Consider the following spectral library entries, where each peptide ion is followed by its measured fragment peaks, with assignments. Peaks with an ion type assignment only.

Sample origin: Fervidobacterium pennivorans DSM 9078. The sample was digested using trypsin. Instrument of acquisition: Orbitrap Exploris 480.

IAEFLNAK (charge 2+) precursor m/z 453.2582
- 120.081   0.397 <Imm-F>
- 129.102   0.463 <y1-H2O>
- 130.086   0.114 <y1-NH3>
- 147.113   0.255 <y1>
- 157.133   1.000 <a2>
- 173.092   0.080 <int AE-CO>
- 185.128   0.641 <b2>
- 200.139   0.078 <y2-H2O>
- 201.087   0.195 <int AE>
- 201.123   0.098 <y2-NH3>
- 218.150   0.258 <y2>
- 228.134   0.116 <int LN>
- 233.164   0.052 <int FL-CO>
- 249.123   0.070 <int EF-CO>
- 261.160   0.056 <int FL>
- 277.117   0.090 <int EF>
- 314.173   0.054 <b3>
- 315.167   0.206 <y3-NH3>
- 332.192   0.521 <y3>
- 348.155   0.273 <int AEF>
- 375.203   0.107 <int FLN>
- 428.250   0.106 <y4-NH3>
- 445.277   0.301 <y4>
- 461.237   0.068 <b4>
- 592.345   0.373 <y5>
- 703.379   0.160 <y6-H2O>
- 721.387   0.620 <y6>
- 775.403   0.066 <y7-NH3>
- 792.425   0.943 <y7>
Conf.: confident